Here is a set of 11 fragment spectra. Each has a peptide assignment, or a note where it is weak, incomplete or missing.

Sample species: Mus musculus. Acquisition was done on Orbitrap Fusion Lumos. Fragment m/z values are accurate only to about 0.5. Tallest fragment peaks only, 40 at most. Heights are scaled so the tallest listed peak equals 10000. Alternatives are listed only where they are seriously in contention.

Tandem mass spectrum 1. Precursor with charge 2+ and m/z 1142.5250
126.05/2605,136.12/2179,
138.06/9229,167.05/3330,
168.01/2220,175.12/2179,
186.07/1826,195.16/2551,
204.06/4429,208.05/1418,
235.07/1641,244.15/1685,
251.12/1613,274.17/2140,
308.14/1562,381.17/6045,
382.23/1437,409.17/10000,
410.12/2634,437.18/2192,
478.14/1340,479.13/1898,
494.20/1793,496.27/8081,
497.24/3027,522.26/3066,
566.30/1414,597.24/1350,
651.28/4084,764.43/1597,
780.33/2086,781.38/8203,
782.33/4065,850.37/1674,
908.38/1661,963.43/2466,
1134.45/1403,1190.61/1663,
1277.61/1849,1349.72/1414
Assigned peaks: -
Sequence: no confident match

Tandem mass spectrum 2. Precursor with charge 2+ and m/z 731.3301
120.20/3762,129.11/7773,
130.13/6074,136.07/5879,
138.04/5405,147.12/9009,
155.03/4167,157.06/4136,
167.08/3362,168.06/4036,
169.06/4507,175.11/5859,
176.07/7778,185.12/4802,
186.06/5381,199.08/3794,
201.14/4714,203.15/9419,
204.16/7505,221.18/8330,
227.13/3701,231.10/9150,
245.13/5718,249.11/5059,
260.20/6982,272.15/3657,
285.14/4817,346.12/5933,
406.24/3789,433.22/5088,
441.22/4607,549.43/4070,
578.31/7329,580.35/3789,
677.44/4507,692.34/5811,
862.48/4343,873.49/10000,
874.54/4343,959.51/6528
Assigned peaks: 147.12 y1 +K | 260.20 y2 +L | 692.34 y6 | 862.48 y8 +GL | 959.51 y9 +P | 249.11 b2 +FT | 129.11 y1-H2O | 231.10 b2-H2O | 221.18 a2
Sequence: FTSS(+79.97)PGLSTEDLK - 0.70; or FTS(+79.97)SPGLSTEDLK - 0.20; or FT(+79.97)SSPGLSTEDLK - 0.05

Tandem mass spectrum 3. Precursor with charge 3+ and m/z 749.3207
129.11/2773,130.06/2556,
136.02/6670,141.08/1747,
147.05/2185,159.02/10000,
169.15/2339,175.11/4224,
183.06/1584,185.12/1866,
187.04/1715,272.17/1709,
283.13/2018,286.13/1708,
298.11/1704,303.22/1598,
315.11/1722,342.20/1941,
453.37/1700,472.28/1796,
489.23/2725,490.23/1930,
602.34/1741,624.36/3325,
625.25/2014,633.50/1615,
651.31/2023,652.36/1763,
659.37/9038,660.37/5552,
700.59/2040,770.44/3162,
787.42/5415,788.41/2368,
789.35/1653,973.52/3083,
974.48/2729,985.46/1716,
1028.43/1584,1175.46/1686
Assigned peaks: 175.11 y1 +R | 303.22 y2 +Q | 489.23 y3 +W | 602.34 y4 +L | 659.37 y5 +G | 787.42 y6 +Q | 973.52 y7 +W | 286.13 y2-NH3 | 472.28 y3-NH3 | 141.08 b2-H2O | 1028.43 b10-H3PO4 | 1175.46 b11-H3PO4 | 788.41 y6 iso1
Sequence: ASDS(+79.97)NTHEGFFWQGLWQR - 0.45; or ASDSNT(+79.97)HEGFFWQGLWQR - 0.40; or AS(+79.97)DSNTHEGFFWQGLWQR - 0.10

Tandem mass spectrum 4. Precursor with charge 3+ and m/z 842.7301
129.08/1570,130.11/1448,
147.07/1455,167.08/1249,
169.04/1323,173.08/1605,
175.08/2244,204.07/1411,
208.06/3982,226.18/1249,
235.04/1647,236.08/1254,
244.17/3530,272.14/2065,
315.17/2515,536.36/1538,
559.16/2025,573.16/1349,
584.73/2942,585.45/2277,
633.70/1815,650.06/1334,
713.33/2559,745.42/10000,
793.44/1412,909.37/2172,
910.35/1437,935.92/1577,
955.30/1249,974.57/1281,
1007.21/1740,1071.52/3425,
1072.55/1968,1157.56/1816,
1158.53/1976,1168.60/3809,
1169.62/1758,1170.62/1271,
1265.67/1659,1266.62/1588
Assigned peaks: -
Sequence: not identified

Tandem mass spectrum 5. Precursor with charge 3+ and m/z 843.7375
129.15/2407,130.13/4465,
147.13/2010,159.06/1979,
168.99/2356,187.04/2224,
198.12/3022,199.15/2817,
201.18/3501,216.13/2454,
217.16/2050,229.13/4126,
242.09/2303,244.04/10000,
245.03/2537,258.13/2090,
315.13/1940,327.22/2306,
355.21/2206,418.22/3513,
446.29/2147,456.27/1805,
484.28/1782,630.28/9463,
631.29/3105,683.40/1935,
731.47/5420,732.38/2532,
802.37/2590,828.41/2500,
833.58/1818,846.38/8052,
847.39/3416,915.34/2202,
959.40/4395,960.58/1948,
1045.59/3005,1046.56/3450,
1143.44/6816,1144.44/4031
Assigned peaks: -
Sequence: unassigned

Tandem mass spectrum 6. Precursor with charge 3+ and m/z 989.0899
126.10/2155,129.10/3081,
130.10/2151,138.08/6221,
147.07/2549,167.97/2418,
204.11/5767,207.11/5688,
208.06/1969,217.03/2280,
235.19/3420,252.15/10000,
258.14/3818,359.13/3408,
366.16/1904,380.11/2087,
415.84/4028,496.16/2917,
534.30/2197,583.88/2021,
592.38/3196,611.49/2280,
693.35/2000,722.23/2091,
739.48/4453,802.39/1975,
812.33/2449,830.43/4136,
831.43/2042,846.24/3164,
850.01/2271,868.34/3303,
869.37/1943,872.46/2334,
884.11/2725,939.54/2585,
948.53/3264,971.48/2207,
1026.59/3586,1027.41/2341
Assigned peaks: -
Sequence: not identified

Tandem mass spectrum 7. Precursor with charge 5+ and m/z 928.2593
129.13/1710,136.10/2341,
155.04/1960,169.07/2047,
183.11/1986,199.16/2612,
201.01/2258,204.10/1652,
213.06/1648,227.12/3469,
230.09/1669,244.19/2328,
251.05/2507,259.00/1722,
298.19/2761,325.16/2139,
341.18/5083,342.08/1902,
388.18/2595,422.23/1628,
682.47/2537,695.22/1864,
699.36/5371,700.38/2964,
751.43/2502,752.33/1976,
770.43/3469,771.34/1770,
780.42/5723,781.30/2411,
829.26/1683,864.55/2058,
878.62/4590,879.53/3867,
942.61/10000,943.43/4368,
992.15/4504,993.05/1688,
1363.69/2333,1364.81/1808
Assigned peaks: -
Sequence: no confident match

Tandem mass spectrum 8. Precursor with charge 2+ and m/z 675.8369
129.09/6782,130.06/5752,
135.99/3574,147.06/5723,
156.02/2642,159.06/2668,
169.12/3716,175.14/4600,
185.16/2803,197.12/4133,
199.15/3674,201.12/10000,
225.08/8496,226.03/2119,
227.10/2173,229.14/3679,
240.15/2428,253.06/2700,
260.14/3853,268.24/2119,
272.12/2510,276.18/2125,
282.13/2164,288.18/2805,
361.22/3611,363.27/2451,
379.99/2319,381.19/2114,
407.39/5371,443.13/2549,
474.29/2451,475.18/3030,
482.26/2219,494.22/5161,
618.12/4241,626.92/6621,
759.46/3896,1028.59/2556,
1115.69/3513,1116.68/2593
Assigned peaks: 147.06 y1 +K | 260.14 y2 +L | 361.22 y3 +T | 474.29 y4 +L | 759.46 y7 +PST | 225.08 b2 +HS | 129.09 y1-H2O | 1028.59 y10-H3PO4 | 1115.69 y11-H3PO4 | 494.22 b5-H3PO4 | 197.12 a2 | 626.92 prec-H3PO4^2 | 1116.68 y11-H3PO4 iso1
Sequence: HSS(+79.97)ISPSTLTLK - 0.70; or HSSIS(+79.97)PSTLTLK - 0.25

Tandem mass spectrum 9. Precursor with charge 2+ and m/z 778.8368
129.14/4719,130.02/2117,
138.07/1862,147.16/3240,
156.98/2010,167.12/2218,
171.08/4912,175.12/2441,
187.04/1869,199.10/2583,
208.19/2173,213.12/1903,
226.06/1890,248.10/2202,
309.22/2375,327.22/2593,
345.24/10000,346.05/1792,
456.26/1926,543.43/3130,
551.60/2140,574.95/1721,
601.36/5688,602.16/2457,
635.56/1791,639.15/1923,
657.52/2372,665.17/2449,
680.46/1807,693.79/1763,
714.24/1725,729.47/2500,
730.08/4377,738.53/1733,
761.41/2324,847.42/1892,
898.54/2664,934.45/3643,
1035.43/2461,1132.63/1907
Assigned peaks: 147.16 y1 +K | 248.10 y2 +T | 345.24 y3 +P | 543.43 y5 +PT | 657.52 y6 +N | 847.42 y8 +SC | 934.45 y9 +S | 1035.43 y10 +T | 1132.63 y11 +P | 693.79 y13^2 +S(+79.97)S | 171.08 b2 +LG | 129.14 y1-H2O | 601.36 y12-H2O^2 | 327.22 b4-H3PO4 | 730.08 prec-H3PO4^2
Sequence: LGS(+79.97)SPTSSCNPTPTK - 0.55; or LGSS(+79.97)PTSSCNPTPTK - 0.45

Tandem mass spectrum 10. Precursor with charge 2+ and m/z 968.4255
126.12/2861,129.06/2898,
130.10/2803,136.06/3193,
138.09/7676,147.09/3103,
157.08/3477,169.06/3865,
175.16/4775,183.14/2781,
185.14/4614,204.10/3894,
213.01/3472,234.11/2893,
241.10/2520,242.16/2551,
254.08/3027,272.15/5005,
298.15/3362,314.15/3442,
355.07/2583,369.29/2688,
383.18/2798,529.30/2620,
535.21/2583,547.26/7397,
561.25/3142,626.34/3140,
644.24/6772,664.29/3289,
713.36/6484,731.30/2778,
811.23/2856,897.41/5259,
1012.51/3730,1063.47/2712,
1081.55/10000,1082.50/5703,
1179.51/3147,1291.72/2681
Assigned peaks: -
Sequence: none found

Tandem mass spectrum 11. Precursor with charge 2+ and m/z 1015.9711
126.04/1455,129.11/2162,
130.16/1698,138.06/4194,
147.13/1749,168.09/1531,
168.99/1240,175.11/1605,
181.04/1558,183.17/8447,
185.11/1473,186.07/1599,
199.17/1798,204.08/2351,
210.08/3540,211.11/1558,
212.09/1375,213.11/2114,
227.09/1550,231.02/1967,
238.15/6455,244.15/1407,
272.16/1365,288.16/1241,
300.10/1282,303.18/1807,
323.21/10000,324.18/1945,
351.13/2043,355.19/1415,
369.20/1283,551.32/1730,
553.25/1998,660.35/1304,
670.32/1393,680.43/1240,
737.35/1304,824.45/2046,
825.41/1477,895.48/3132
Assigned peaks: -
Sequence: no reliable match